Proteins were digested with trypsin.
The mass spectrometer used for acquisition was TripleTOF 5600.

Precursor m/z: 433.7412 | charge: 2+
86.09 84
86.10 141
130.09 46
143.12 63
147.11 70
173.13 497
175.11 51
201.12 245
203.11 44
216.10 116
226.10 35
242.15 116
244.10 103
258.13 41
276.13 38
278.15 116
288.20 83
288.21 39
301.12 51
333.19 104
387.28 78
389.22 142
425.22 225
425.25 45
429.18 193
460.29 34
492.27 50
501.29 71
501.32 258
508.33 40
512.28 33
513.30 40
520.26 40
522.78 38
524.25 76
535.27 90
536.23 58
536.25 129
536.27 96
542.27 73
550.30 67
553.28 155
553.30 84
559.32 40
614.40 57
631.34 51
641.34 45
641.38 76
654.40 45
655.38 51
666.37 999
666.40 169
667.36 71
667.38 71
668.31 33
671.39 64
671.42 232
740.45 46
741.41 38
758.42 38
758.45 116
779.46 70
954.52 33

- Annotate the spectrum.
  147.11	y1 +K
278.15	y2 +M
425.22	y3 +F
553.28	y4 +Q
666.37	y5 +I
779.46	y6 +L
201.12	b2 +SL
535.27	y4-H2O
536.25	y4-NH3
173.13	a2
389.22	internal IQF

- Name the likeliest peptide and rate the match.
  SLIQFMK
Reliability: 0.99

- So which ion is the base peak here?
  The ion observed at m/z 666.37 is y5. It represents the last 5 residues (IQFMK), charge 1+.

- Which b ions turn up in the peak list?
  b2.